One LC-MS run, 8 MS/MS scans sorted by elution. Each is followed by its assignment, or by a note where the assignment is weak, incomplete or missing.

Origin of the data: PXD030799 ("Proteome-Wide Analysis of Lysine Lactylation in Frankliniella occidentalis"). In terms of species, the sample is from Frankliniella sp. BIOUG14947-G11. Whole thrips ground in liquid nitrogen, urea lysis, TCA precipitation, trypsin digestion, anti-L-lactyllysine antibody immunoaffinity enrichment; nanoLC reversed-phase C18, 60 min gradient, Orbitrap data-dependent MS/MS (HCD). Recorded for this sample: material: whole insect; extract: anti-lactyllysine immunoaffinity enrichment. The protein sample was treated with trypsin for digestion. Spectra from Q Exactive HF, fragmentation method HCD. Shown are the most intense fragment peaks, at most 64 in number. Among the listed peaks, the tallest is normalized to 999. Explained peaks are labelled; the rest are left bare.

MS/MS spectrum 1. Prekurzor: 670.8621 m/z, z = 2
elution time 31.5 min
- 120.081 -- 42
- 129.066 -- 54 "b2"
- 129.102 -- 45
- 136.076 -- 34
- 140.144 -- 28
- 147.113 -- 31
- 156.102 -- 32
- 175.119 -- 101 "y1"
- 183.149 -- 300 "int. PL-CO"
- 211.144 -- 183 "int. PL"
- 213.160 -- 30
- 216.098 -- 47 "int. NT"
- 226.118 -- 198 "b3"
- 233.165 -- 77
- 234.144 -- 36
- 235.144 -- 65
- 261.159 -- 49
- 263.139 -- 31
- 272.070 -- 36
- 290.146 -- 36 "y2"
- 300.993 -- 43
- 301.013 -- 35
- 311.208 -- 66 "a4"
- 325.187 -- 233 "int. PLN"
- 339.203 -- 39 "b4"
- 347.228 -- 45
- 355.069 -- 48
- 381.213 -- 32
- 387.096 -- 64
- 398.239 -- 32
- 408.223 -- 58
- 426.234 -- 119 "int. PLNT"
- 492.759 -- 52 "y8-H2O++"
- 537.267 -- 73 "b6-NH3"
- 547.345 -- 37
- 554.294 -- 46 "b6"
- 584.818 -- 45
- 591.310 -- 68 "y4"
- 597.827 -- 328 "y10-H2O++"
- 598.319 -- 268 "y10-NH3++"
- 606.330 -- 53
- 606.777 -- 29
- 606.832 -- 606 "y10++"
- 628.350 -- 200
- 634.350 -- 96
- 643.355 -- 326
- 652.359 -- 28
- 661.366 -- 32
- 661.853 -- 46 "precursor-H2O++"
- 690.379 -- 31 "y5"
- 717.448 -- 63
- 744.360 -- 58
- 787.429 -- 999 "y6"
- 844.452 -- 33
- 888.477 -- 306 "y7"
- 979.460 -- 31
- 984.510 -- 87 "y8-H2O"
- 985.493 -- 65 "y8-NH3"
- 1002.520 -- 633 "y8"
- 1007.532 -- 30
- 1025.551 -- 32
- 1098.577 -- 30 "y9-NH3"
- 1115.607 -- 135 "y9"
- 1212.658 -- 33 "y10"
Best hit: GAPLNTPVTK[+72.0211]DR
Estimated probability: 0.90
Other contenders: none found

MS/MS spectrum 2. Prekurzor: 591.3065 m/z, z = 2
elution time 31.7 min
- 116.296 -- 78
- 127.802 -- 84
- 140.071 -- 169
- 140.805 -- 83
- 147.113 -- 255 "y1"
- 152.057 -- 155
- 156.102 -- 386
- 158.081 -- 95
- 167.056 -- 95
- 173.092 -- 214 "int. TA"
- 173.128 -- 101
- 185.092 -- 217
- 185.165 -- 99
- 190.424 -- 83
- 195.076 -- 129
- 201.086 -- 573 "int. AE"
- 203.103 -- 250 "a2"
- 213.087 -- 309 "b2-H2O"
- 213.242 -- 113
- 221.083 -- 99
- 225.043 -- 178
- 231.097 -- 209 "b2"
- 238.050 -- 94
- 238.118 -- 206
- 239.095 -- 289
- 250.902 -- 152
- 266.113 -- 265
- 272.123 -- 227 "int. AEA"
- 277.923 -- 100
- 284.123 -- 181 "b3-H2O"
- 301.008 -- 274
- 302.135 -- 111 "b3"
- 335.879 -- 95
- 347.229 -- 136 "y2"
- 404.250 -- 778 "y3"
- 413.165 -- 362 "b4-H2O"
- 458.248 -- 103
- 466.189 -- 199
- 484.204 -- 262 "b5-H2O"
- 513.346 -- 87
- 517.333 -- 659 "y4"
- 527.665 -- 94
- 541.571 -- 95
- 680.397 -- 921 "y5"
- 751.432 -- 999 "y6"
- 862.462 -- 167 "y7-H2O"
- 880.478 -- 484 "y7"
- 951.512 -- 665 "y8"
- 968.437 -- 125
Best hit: ETAEAYLGK[+72.0211]K
Estimated probability: 0.85
Other contenders: ETAEAYLGKK[+72.0211], probability 0.05
These differ only in where the modification sits.

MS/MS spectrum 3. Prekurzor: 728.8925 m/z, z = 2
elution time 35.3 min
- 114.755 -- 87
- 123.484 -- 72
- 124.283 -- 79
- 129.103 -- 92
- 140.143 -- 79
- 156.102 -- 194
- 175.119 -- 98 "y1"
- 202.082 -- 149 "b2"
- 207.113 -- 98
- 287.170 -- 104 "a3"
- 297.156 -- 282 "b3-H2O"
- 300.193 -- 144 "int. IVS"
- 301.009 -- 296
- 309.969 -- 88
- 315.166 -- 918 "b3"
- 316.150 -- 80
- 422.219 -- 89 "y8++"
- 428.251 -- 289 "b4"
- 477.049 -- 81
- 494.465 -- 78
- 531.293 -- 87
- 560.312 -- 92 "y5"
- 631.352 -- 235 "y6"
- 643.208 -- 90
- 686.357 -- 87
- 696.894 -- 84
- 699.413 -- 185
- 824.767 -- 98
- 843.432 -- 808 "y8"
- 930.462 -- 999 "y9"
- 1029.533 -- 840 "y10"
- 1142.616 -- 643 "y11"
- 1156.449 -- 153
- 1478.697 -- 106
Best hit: NSIIVSPDAGGAK[+72.0211]R
Estimated probability: 0.85
Other contenders: none found

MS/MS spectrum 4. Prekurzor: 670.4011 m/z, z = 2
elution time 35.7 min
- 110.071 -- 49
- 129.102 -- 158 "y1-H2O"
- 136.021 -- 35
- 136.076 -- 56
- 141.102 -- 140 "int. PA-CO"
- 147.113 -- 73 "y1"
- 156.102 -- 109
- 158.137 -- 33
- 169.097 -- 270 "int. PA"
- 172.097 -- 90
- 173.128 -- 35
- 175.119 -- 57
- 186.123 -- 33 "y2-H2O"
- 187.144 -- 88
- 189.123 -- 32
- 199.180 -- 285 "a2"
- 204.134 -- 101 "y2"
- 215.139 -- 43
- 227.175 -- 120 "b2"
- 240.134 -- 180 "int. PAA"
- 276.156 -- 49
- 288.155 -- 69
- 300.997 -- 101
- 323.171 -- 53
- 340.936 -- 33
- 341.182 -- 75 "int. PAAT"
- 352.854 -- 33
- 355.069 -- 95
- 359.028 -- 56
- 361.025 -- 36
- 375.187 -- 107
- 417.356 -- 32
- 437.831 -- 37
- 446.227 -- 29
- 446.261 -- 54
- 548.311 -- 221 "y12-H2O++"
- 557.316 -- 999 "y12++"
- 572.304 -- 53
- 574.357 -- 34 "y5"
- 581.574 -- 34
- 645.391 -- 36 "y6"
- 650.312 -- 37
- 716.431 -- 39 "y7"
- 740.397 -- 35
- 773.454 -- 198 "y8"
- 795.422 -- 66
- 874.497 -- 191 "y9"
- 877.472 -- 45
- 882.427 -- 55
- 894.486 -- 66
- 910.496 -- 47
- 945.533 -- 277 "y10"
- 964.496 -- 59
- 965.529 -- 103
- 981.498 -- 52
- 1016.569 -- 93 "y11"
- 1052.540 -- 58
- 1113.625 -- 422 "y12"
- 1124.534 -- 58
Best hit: IIPAATGAAK[+72.0211]AVGK
Estimated probability: 0.90
Other contenders: none found

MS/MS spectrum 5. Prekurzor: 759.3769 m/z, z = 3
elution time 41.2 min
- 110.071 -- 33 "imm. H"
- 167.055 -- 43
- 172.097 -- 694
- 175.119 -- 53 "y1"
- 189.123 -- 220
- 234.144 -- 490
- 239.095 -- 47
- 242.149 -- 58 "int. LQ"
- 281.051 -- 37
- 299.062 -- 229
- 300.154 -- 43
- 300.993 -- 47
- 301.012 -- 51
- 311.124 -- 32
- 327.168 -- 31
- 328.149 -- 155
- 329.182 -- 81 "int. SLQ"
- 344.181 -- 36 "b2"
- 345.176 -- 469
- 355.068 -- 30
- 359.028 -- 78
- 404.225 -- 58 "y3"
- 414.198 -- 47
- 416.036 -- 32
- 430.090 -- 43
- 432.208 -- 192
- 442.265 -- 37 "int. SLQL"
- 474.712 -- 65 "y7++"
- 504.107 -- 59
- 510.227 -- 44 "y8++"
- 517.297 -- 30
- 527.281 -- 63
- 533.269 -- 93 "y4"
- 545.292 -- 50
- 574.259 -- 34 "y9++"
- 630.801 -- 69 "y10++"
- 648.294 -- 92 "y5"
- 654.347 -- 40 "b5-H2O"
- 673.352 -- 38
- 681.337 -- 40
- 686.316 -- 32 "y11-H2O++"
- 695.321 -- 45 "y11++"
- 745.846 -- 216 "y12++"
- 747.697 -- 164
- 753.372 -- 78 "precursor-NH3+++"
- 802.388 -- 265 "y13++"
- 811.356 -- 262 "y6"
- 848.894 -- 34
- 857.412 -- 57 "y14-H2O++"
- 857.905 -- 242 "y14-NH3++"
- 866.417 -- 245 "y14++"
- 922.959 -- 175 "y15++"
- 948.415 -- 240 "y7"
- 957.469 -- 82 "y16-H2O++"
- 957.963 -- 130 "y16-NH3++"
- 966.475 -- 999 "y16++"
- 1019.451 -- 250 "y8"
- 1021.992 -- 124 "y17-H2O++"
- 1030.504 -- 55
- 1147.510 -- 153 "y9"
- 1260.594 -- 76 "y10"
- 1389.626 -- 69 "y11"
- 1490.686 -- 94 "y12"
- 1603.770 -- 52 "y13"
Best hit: K[+86.0368]Q[+0.9840]SLQLTELQAHYDETQR picked at isotope +1
Estimated probability: 0.80
Other contenders: K[+86.0368]QSLQLTELQAHYDETQR picked at isotope +2, probability 0.10
The extra dalton could be deamidation or an isotope peak.

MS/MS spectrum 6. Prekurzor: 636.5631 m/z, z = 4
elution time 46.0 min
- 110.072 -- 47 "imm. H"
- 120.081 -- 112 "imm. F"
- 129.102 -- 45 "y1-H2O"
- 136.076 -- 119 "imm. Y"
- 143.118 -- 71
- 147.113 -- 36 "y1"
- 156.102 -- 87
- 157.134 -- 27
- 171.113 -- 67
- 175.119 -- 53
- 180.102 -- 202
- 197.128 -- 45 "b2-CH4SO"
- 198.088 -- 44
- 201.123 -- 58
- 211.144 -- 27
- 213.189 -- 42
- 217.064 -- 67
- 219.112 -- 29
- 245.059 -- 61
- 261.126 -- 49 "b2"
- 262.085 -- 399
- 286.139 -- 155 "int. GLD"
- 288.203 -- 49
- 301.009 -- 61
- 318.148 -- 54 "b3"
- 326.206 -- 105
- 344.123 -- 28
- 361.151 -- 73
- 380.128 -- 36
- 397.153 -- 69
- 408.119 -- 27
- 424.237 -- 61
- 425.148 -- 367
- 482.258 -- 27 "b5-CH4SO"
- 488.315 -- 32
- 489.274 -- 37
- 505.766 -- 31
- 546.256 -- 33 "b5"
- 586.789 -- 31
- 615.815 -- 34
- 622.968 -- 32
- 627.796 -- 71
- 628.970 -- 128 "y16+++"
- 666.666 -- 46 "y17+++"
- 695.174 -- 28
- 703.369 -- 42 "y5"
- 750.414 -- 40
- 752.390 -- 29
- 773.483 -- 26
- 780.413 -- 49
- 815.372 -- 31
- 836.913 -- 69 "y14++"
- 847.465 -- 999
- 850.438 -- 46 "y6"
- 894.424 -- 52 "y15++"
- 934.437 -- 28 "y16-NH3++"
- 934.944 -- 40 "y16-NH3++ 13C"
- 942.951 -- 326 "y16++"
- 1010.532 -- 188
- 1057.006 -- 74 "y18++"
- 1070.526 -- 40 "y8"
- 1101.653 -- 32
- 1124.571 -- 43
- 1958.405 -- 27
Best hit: IM[+15.9949]GLDLPDGGHLTHGYFNQNK[+72.0211]K
Estimated probability: 0.85
Other contenders: none found

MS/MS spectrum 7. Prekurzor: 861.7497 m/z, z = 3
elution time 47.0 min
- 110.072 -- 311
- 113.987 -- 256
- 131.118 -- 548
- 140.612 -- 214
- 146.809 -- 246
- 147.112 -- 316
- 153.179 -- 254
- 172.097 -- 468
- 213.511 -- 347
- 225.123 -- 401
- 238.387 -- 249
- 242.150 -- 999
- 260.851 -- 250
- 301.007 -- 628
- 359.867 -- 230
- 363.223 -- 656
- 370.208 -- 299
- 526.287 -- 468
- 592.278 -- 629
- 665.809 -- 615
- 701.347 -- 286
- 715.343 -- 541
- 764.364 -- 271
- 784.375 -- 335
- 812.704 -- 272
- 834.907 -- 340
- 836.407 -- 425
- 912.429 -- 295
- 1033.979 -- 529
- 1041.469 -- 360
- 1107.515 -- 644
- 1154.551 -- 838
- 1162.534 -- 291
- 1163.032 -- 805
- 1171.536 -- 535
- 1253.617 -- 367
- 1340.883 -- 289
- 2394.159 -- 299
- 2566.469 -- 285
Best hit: no confident match

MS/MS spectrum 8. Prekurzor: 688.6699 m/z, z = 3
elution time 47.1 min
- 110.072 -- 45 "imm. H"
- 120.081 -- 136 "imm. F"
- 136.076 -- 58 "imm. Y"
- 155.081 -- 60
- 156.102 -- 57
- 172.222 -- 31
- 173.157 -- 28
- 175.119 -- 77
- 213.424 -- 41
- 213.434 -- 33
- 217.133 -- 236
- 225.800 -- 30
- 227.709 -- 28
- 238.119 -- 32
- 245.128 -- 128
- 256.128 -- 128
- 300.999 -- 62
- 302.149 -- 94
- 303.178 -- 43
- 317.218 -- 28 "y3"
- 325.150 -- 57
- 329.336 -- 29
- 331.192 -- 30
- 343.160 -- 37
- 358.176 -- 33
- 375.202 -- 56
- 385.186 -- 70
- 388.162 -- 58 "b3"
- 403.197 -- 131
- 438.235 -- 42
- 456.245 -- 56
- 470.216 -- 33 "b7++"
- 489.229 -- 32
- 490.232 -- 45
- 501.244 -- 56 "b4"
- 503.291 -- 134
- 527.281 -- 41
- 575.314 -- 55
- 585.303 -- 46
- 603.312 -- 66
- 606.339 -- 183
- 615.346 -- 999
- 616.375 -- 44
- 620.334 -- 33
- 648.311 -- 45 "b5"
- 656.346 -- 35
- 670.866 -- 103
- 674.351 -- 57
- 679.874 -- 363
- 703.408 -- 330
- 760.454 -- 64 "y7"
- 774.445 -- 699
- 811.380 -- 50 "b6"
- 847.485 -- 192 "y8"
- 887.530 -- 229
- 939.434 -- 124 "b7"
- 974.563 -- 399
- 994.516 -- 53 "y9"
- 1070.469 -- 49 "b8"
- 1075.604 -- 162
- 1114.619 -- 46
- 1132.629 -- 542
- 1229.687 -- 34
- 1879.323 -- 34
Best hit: SYHIFYQMM[+15.9949]SGSVK[+72.0211]GLK
Estimated probability: 0.25
Other contenders: SYHIFYQMM[+15.9949]SGSVKGLK[+72.0211], probability 0.10
These differ only in where the modification sits.